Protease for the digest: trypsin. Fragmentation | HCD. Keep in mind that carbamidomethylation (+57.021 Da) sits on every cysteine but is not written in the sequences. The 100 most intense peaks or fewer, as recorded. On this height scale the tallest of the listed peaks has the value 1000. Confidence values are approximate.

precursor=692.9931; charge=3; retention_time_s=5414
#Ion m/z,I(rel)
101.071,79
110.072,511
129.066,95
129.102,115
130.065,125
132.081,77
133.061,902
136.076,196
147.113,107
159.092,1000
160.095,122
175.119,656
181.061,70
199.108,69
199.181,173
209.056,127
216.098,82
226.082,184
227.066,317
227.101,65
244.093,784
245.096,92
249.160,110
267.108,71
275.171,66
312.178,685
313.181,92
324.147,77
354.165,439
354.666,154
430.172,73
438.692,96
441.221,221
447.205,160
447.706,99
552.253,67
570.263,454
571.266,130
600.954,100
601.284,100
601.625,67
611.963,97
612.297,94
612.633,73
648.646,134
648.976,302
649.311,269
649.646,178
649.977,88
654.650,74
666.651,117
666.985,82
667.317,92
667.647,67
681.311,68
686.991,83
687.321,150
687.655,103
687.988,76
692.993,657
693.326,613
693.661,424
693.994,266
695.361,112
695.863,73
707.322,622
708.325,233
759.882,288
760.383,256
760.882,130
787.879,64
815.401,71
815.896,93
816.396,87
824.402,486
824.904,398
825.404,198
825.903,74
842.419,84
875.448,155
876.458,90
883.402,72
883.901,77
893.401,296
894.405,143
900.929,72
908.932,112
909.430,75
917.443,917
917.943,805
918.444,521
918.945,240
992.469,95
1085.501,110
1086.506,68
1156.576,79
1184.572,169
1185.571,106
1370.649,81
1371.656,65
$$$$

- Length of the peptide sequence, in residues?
  The peptide has 15 residues.

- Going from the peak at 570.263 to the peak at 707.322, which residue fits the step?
  Peak-to-peak difference 137.059; matches histidine (H), residue mass 137.059.

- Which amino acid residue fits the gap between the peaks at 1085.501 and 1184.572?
  They sit 99.071 apart, and that matches valine (V) (residue mass 99.068).

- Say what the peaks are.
  y1: 175.12
y2: 312.18
y3: 441.22
y4: 570.26
y5: 707.32
y5++: 354.17
y6: 893.40
y6++: 447.21
y7: 992.47
y10++: 695.36
y11++: 759.88
y12++: 824.40
y13++: 917.44
y13+++: 611.96
y14+++: 654.65
b2: 244.09
b3: 430.17
b8: 1085.50
b9: 1184.57
b10: 1370.65
b13++: 883.40
y4-H2O: 552.25
y6-NH3++: 438.69
y12-H2O++: 815.40
y12-NH3++: 815.90
y13-NH3++: 908.93
b2-H2O: 226.08
b2-NH3: 227.07
a2: 216.10
a9: 1156.58
p-H2O+++: 686.99
p-NH3+++: 687.32
p+++: 692.99
int. HE: 267.11
int. WH: 324.15
immonium Q: 101.07
immonium H: 110.07
immonium W: 159.09
immonium W iso1: 160.10
b2 iso1: 245.10
y2 iso1: 313.18
y5++ iso1: 354.67
y6++ iso1: 447.71
y4 iso1: 571.27
y13+++ iso1: 612.30
y13+++ iso2: 612.63
p-NH3+++ iso1: 687.66
p-NH3+++ iso2: 687.99
p+++ iso1: 693.33
p+++ iso2: 693.66
p+++ iso3: 693.99
y10++ iso1: 695.86
y5 iso1: 708.33
y11++ iso1: 760.38
y11++ iso2: 760.88
y12-NH3++ iso1: 816.40
y12++ iso1: 824.90
y12++ iso2: 825.40
y12++ iso3: 825.90
b13++ iso1: 883.90
y6 iso1: 894.41
y13-NH3++ iso1: 909.43
y13++ iso1: 917.94
y13++ iso2: 918.44
y13++ iso3: 918.95
b8 iso1: 1086.51
b9 iso1: 1185.57
b10 iso1: 1371.66

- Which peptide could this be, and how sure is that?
  DQWEERIQVWHEEHR - firm, 99%